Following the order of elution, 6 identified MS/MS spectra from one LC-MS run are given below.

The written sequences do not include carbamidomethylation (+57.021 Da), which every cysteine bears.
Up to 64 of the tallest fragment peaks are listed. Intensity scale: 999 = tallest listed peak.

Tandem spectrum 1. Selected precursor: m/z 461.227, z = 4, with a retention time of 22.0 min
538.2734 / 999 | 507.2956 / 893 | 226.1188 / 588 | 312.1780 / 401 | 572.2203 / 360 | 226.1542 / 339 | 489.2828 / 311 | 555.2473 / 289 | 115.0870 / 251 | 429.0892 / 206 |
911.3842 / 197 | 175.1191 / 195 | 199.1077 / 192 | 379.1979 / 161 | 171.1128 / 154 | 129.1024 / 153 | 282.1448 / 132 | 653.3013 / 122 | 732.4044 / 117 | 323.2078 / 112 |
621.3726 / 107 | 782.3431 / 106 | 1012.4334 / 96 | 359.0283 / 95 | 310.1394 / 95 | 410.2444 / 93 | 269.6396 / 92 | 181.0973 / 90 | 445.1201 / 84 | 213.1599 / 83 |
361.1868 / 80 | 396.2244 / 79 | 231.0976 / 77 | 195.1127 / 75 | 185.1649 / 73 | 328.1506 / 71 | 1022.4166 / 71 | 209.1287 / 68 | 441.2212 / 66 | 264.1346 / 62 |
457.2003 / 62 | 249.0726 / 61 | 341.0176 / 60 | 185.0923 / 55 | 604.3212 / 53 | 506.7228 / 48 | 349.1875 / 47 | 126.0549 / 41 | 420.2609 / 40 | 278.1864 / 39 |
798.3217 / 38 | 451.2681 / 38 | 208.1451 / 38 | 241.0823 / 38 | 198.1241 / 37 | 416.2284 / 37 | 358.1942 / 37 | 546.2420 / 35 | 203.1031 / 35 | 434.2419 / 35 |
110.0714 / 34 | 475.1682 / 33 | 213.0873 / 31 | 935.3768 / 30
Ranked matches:
1. KPPPSPQPTEEDPEHR at M+1 (good)
Mods: none; Cleavages seen: 13 of 15
Explained peaks: 110.0714 [imm. H], 171.1128 [int(PT-CO)], 175.1191 [y1], 181.0973 [int(PT-H2O)], 185.0923 [int(PS)], 195.1127 [int(PP)], 198.1241 [int(PQ-CO)], 199.1077 [int(PT)], 203.1031 [int(TE-CO)], 208.1451 [b2-H2O], 209.1287 [b2-NH3], 213.0873 [int(DP)], 226.1188 [int(PQ)], 226.1542 [b2], 231.0976 [int(TE)], 264.1346 [int(PPS-H2O)], 269.6396 [y4++], 282.1448 [int(PPS)], 310.1394 [int(PTE-H2O)], 312.1780 [y2], 323.2078 [b3], 328.1506 [int(PTE)], 358.1942 [b7-NH3++], 379.1979 [int(PPPS)], 420.2609 [b4], 441.2212 [y3], 475.1682 [int(TEED)], 489.2828 [b5-H2O], 506.7228 [y8++], 507.2956 [b5], 538.2734 [y4], 546.2420 [y9-H2O++], 555.2473 [y9++], 572.2203 [int(PTEED)], 653.3013 [y5], 732.4044 [b7], 782.3431 [y6], 911.3842 [y7], 1012.4334 [y8]

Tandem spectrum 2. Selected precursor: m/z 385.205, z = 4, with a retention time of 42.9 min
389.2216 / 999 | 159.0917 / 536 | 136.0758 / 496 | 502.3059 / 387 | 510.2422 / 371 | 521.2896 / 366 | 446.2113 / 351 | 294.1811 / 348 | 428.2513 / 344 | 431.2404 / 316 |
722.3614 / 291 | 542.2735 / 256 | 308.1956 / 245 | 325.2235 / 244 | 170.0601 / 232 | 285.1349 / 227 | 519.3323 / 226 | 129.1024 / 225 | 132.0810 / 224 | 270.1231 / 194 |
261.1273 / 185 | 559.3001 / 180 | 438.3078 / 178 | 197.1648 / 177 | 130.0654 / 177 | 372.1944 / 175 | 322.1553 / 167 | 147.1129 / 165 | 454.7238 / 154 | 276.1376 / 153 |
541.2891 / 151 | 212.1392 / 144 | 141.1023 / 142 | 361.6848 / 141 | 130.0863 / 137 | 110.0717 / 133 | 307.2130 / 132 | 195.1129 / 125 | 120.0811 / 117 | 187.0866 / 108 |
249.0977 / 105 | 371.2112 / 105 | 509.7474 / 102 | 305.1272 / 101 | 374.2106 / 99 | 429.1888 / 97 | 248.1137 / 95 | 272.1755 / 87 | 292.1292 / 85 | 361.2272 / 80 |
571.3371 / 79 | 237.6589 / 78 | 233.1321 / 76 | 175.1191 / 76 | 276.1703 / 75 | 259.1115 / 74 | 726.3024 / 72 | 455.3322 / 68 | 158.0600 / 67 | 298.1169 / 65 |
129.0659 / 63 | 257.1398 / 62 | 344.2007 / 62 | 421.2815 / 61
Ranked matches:
1. KM(ox)LLQWYQHFK (firm)
Mods: oxidation on M2; Cleavages seen: 9 of 10
Explained peaks: 110.0717 [imm. H], 120.0811 [imm. F], 129.1024 [y1-H2O], 130.0863 [y1-NH3], 136.0758 [imm. Y], 147.1129 [y1], 159.0917 [imm. W], 195.1129 [b3++], 212.1392 [b2-CH4SO], 233.1321 [int(M(ox)L-CO)], 257.1398 [int(HF-CO)], 259.1115 [b2-NH3], 261.1273 [int(M(ox)L)], 276.1376 [b2], 276.1703 [y2-H2O], 285.1349 [int(HF)], 292.1292 [int(YQ)], 294.1811 [y2], 325.2235 [b3-CH4SO], 361.2272 [a3], 361.6848 [y5++], 371.2112 [b3-H2O], 372.1944 [b3-NH3], 374.2106 [int(M(ox)LL)], 389.2216 [b3], 429.1888 [int(YQH)], 431.2404 [y3], 438.3078 [b4-CH4SO], 446.2113 [y6-NH3++], 454.7238 [y6++], 502.3059 [b4], 510.2422 [y7-NH3++], 541.2891 [y4-H2O], 542.2735 [y4-NH3], 559.3001 [y4], 722.3614 [y5]

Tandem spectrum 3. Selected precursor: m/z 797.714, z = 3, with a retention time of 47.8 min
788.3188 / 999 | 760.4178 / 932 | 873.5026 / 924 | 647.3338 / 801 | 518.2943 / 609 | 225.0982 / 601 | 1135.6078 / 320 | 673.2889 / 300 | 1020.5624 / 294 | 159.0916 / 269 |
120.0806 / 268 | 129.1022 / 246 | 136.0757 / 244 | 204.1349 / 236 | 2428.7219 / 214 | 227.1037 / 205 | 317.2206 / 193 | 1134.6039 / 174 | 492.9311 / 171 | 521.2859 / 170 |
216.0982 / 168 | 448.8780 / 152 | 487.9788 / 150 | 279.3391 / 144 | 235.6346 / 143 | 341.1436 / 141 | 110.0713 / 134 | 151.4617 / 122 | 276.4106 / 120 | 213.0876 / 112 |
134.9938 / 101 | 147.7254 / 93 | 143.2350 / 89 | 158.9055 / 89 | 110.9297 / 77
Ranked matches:
1. SHYADVDPENQNFLLESNLGK at M+1 (good)
Mods: none; Cleavages seen: 11 of 20
Explained peaks: 110.0713 [imm. H], 120.0806 [imm. F], 129.1022 [y1-H2O], 136.0757 [imm. Y], 204.1349 [y2], 213.0876 [int(DP)], 225.0982 [b2], 227.1037 [int(PE)], 317.2206 [y3], 341.1436 [int(PEN)], 518.2943 [y5], 647.3338 [y6], 673.2889 [b6], 760.4178 [y7], 788.3188 [b7], 873.5026 [y8], 1020.5624 [y9], 1134.6039 [y10], 1135.6078 [y10 M+1]

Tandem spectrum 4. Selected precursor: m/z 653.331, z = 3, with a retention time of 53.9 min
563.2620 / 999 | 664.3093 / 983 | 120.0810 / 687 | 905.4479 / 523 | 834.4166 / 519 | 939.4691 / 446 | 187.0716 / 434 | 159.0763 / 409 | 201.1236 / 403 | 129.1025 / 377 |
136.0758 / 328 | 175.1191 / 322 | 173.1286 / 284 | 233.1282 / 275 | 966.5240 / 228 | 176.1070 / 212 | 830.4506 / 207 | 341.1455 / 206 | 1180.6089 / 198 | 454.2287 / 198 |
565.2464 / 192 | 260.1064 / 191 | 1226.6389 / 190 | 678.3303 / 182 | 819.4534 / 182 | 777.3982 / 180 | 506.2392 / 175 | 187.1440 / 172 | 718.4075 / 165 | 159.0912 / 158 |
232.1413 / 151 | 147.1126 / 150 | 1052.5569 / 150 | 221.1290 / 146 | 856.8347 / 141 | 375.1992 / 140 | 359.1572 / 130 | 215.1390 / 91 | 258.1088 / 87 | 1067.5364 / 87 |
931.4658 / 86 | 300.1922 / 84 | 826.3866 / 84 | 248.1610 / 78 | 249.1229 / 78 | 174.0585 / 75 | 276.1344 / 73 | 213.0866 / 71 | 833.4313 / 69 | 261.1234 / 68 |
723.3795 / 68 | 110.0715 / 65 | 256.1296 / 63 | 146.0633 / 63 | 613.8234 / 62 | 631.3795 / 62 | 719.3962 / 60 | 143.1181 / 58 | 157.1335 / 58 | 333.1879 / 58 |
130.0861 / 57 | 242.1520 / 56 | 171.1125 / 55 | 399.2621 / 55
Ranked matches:
1. GVMISHSNIIAGITGMAER at M+1 (good)
Mods: none; Cleavages seen: 10 of 18
Explained peaks: 110.0715 [imm. H], 129.1025 [a2], 175.1191 [y1], 242.1520 [int(IAG)], 260.1064 [int(GMA)], 375.1992 [y3], 506.2392 [y4], 563.2620 [y5], 664.3093 [y6], 777.3982 [y7], 826.3866 [b8], 834.4166 [y8], 905.4479 [y9], 939.4691 [b9], 1052.5569 [b10], 1180.6089 [b12]
Apparently also in the isolation window: DAATIMQPYFTSNGLVTK [z=3] - 147.1126 [y1], 187.0716 [b2], 248.1610 [y2], 258.1088 [b3], 359.1572 [b4], 631.3795 [y6], 718.4075 [y7], 819.4534 [y8], 966.5240 [y9], 1226.6389 [y11]

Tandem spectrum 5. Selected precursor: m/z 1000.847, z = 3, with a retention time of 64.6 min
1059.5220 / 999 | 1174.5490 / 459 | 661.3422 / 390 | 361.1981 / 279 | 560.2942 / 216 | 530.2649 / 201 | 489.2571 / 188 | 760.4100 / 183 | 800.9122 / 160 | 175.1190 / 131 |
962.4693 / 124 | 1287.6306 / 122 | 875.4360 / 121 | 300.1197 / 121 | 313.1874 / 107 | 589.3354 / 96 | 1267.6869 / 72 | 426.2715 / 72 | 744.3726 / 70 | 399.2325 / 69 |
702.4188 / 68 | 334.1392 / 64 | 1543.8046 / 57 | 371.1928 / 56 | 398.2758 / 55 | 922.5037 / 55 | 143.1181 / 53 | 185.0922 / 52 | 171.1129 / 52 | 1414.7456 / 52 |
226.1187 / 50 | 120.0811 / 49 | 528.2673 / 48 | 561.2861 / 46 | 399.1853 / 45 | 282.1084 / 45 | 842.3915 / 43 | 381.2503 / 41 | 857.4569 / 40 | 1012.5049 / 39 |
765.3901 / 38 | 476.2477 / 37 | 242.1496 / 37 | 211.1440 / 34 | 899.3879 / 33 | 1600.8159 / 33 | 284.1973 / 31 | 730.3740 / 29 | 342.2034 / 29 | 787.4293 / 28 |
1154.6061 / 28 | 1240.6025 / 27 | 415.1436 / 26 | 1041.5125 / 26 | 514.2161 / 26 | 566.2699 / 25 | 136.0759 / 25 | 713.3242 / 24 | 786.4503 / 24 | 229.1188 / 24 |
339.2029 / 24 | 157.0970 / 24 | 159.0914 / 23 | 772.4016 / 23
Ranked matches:
1. AAIGLYLWEHIFEGLLDPSDVTAQWR (firm)
Mods: none; Cleavages seen: 20 of 25
Explained peaks: 120.0811 [imm. F], 136.0759 [imm. Y], 143.1181 [int(IG-CO)], 157.0970 [int(PS-CO)], 159.0914 [imm. W], 171.1129 [int(IG)], 175.1190 [y1], 185.0922 [int(PS)], 229.1188 [int(LD)], 242.1496 [int(AIG)], 282.1084 [int(DPS-H2O)], 284.1973 [int(IGL)], 300.1197 [int(DPS)], 313.1874 [b4], 334.1392 [int(FEG)], 342.2034 [int(LLD)], 361.1981 [y2], 398.2758 [a5], 399.1853 [int(PSDV)], 415.1436 [int(DPSD)], 426.2715 [b5], 489.2571 [y3], 530.2649 [y9++], 560.2942 [y4], 566.2699 [int(LWEH)], 589.3354 [b6], 661.3422 [y5], 702.4188 [b7], 760.4100 [y6], 772.4016 [b13++], 800.9122 [b14++], 857.4569 [b15++], 875.4360 [y7], 962.4693 [y8], 1041.5125 [y9-H2O], 1059.5220 [y9], 1154.6061 [b10], 1174.5490 [y10], 1267.6869 [b11], 1287.6306 [y11], 1414.7456 [b12], 1543.8046 [b13], 1600.8159 [b14]

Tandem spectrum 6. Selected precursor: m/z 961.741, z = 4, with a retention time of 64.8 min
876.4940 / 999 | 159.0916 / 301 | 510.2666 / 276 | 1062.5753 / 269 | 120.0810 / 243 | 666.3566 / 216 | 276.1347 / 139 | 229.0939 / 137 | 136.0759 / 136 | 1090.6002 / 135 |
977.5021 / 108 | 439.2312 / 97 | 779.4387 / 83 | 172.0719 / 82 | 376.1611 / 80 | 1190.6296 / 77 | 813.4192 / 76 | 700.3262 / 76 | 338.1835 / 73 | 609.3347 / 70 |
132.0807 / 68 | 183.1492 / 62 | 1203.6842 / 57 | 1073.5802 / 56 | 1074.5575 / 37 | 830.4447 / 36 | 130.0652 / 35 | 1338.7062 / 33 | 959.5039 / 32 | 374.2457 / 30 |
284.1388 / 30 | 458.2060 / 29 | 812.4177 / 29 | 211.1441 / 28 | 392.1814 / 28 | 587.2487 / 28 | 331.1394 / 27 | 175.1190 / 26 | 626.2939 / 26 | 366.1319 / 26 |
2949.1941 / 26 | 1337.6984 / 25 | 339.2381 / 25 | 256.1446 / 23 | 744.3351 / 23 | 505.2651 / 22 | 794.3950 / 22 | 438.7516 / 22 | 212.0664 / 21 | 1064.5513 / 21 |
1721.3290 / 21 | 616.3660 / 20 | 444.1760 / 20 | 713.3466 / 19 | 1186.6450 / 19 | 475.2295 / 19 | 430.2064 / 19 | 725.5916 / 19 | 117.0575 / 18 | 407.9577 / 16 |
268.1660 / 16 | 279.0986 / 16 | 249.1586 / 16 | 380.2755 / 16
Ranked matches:
1. NGGFVELLFIIYDSPWINDVDVFQWPLGVATYR (firm)
Mods: none; Cleavages seen: 19 of 32
Explained peaks: 120.0810 [imm. F], 136.0759 [imm. Y], 159.0916 [imm. W], 172.0719 [b2], 175.1190 [y1], 183.1492 [int(PL-CO)], 211.1441 [int(PL)], 212.0664 [b3-NH3], 229.0939 [b3], 256.1446 [int(PW-CO)], 268.1660 [int(PLG)], 276.1347 [int(FQ)], 279.0986 [int(YD)], 284.1388 [int(PW)], 338.1835 [y2], 366.1319 [int(YDS)], 374.2457 [int(LLF)], 376.1611 [b4], 392.1814 [int(IYD)], 438.7516 [y8++], 439.2312 [y3], 444.1760 [int(NDVD)], 458.2060 [b5-NH3], 475.2295 [b5], 505.2651 [int(IIYD)], 510.2666 [y4], 587.2487 [b6-NH3], 609.3347 [y5], 626.2939 [int(PWIND)], 666.3566 [y6], 700.3262 [b7-NH3], 779.4387 [y7], 813.4192 [b8-NH3], 830.4447 [b8], 876.4940 [y8], 959.5039 [b9-H2O], 977.5021 [b9], 1062.5753 [y9], 1073.5802 [b10-NH3], 1090.6002 [b10], 1186.6450 [b11-NH3], 1190.6296 [y10], 1203.6842 [b11], 1337.6984 [y11], 1338.7062 [y11 M+1]

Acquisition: The sample material stems from Homo sapiens. The digest was prepared with trypsin. Dissociation method: HCD.